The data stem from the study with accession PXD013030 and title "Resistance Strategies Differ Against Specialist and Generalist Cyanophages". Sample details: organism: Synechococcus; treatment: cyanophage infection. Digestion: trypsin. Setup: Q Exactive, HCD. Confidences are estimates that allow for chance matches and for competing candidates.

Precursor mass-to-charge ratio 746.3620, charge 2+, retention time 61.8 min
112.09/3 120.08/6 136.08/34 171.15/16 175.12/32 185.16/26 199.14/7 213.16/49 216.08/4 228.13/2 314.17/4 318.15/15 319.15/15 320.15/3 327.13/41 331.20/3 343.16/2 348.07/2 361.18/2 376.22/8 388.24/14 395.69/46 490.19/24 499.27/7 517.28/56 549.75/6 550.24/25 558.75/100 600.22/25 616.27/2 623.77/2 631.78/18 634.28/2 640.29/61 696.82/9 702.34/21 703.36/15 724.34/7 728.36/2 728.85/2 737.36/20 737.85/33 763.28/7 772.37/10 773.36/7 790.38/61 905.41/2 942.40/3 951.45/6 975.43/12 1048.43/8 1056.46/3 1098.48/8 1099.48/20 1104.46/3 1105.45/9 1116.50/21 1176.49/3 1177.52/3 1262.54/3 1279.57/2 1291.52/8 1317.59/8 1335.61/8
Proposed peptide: VLYPNDGTDEGRR - 0.99
Modified residues: none
Elemental formula: C62H98N20O23
Mass error: -1.3 ppm
Intensity explained: 81%
Bonds covered: 8 of 12
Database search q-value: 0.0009
Measured neutral mass: 1490.709 Da
Fragment ions: 112.09 R-NH3 immonium, 136.08 Y immonium, 175.12 y1, 185.16 a2, 213.16 b2, 327.13 int(PND), 376.22 b3, 388.24 y3, 395.69 y7++, 490.19 int(YPND), 499.27 y4-H2O, 517.28 y4, 549.75 y10-H2O++, 550.24 y10-NH3++, 558.75 y10++, 600.22 int(PNDGTD), 631.78 y11-NH3++, 640.29 y11++, 696.82 y12++, 702.34 b6, 737.36 precursor-H2O++, 737.85 precursor-NH3++, 772.37 y7-H2O, 773.36 y7-NH3, 790.38 y7, 905.41 y8, 1098.48 y10-H2O, 1099.48 y10-NH3, 1116.50 y10, 1262.54 y11-NH3, 1279.57 y11, 1317.59 b12